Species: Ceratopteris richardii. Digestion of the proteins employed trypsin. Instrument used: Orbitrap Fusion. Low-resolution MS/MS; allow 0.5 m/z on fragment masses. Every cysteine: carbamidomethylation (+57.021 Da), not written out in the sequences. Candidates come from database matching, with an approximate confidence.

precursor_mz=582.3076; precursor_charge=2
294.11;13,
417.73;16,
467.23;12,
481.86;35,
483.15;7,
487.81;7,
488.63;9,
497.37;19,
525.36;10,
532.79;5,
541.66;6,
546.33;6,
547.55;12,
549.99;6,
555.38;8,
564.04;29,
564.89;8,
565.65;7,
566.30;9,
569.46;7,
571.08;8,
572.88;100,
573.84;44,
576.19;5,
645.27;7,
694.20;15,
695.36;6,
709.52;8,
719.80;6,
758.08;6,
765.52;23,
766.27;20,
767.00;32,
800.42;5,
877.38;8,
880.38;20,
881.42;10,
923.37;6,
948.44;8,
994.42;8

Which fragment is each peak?
467.23: y3 +YER; 566.30: y4 +V; 765.52: y6 +AQ; 880.38: y7 +D; 497.37: y8 2+ +I; 572.88: prec-H2O 2+; 881.42: y7 isotope

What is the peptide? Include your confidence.
1. IGIDAQVYER [99%]

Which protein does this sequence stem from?
FAD-binding domain-containing protein (KP509_31G037200, A0A8T2QXV4), residues 41 to 50.

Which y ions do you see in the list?
y3, y4, y6, y7 and y8.